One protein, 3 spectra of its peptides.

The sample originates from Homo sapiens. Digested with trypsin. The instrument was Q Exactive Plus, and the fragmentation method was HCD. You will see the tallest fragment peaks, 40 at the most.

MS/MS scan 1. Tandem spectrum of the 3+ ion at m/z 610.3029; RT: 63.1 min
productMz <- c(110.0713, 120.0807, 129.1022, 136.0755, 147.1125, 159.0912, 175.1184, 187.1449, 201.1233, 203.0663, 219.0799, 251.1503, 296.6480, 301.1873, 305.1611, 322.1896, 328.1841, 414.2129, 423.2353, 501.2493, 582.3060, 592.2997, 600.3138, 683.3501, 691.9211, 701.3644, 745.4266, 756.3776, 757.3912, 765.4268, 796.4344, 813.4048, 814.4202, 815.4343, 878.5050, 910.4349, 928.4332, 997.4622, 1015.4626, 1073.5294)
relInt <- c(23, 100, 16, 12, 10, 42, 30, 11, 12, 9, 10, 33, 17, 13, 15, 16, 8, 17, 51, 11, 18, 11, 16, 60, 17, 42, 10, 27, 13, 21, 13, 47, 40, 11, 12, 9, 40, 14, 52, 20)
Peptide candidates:
1. LHYSVTLSDGFWTFR (confidence 0.99)
Fragment matches:
| m/z | ion |
|---|---|
| 110.0713 | imm(H) |
| 120.0807 | imm(F) |
| 136.0755 | imm(Y) |
| 159.0912 | imm(W) |
| 175.1184 | y1 |
| 201.1233 | internal VT |
| 203.0663 | internal SD |
| 251.1503 | b2 |
| 296.6480 | y4-NH3^2 |
| 305.1611 | y4^2 |
| 322.1896 | y2 |
| 414.2129 | b3 |
| 423.2353 | y3 |
| 501.2493 | b4 |
| 582.3060 | b5-H2O |
| 600.3138 | b5 |
| 683.3501 | b6-H2O |
| 701.3644 | b6 |
| 756.3776 | y5 |
| 796.4344 | b7-H2O |
| 813.4048 | y6 |
| 928.4332 | y7 |
| 997.4622 | y8-H2O |
| 1015.4626 | y8 |
| 1073.5294 | b10 |

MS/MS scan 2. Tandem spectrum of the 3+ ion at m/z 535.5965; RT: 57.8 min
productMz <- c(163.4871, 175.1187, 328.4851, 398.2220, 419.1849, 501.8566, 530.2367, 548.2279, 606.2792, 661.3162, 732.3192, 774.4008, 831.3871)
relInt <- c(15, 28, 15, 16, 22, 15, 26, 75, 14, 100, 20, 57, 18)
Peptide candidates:
1. AAC[Carbamidomethyl]QVMAVLLEEDR (confidence 0.99)
Fragment matches:
| m/z | ion |
|---|---|
| 175.1187 | y1 |
| 419.1849 | y3 |
| 530.2367 | b5 |
| 548.2279 | y4 |
| 661.3162 | y5 |
| 732.3192 | b7 |
| 774.4008 | y6 |
| 831.3871 | b8 |

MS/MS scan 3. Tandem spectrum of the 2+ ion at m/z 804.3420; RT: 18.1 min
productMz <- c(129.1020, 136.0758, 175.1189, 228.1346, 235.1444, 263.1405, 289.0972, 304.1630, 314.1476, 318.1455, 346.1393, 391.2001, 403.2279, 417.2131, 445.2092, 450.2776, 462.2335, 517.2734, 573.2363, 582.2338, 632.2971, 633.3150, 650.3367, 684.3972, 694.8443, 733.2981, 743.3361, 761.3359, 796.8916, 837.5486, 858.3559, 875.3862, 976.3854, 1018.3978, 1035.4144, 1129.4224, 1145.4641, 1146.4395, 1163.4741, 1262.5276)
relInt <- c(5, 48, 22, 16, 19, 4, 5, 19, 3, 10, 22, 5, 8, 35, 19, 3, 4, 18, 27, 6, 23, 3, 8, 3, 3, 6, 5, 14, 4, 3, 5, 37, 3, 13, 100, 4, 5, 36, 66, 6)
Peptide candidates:
1. [Gln->pyro-Glu]-QAYVQC[Carbamidomethyl]NEDNVER (confidence 0.99)
Fragment matches:
| m/z | ion |
|---|---|
| 136.0758 | imm(Y) |
| 175.1189 | y1 |
| 228.1346 | internal VQ |
| 235.1444 | internal YV-CO |
| 263.1405 | internal YV |
| 289.0972 | internal QC[Carbamidomethyl] |
| 304.1630 | y2 |
| 318.1455 | a3 |
| 346.1393 | b3 |
| 391.2001 | internal YVQ |
| 403.2279 | y3 |
| 417.2131 | a4 |
| 445.2092 | b4 |
| 462.2335 | internal AYVQ |
| 517.2734 | y4 |
| 573.2363 | y9-H2O^2 |
| 582.2338 | y9^2 |
| 632.2971 | y5 |
| 733.2981 | b6 |
| 743.3361 | y6-H2O |
| 761.3359 | y6 |
| 858.3559 | y7-NH3 |
| 875.3862 | y7 |
| 976.3854 | b8 |
| 1018.3978 | y8-NH3 |
| 1035.4144 | y8 |
| 1145.4641 | y9-H2O |
| 1146.4395 | y9-NH3 |
| 1163.4741 | y9 |
| 1262.5276 | y10 |

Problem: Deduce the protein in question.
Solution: Cytoplasmic dynein 2 intermediate chain 1 (DYNC2I1, Q8WVS4).

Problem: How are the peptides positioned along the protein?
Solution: QAYVQCNEDNVER (530-542), AACQVMAVLLEEDR (594-607), LHYSVTLSDGFWTFR (732-746).

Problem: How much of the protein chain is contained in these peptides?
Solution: A total of 42 of 1066 residues (4%).